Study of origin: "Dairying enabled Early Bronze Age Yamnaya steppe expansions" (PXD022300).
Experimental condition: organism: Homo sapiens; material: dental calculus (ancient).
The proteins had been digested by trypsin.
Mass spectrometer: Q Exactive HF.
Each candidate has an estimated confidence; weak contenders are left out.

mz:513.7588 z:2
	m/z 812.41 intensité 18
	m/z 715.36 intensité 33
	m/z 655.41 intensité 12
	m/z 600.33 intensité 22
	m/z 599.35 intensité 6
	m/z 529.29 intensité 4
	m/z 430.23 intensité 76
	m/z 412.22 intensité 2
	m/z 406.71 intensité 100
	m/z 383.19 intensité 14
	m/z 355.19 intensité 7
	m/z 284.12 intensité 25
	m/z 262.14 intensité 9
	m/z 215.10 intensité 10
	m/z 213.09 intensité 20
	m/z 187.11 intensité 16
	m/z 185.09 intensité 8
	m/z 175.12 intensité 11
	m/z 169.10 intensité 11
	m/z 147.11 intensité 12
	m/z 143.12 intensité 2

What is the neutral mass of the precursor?
The m/z less the proton mass (1.00728), all multiplied by 2, is 1025.503 Da.

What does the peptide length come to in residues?
Peptide length = 10 residues.

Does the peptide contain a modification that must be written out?
Negative.

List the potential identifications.
VDPDAVPADK (prob. 99%)

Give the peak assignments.
147.11 (y1); 169.10 (PA internal); 185.09 (DP-CO internal); 187.11 (a2); 213.09 (DP internal); 215.10 (b2); 262.14 (y2); 284.12 (PDA internal); 383.19 (PDAV internal); 406.71 (y8²⁺); 412.22 (y4-H2O); 430.23 (y4); 529.29 (y5); 600.33 (y6); 715.36 (y7); 812.41 (y8)

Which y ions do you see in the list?
y1, y2, y4, y5, y6, y7 and y8.